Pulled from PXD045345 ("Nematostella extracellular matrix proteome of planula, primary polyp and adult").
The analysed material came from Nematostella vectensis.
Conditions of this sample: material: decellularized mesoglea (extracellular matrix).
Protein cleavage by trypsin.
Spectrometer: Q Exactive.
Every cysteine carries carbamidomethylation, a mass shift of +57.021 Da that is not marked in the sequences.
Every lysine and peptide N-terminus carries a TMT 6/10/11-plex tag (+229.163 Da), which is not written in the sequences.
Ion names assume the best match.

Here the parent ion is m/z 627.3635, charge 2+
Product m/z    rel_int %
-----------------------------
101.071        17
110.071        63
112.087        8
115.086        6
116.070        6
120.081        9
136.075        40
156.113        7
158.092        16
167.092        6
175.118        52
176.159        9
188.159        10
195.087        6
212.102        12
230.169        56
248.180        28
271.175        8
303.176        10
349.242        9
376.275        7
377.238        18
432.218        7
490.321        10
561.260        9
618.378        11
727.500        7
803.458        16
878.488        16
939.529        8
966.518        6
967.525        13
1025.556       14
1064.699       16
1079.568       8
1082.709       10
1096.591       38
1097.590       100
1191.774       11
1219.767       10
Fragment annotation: 175.118 is y1 +R, 377.238 is b1 +F, 490.321 is b2 +I, 618.378 is b3 +Q, 803.458 is b5 +QG, 966.518 is b6 +Y, 158.092 is y1-NH3, 271.175 is y2-NH3, 349.242 is a1, 101.071 is Imm-Q, 112.087 is Imm-R-NH3, 120.081 is Imm-F, 136.075 is Imm-Y, 230.169 is cleaved tag
Sequence: FIQQGYLR, 99%
Matched intensity: 39%; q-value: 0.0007; Residues whose order the peaks leave open: Q4-G5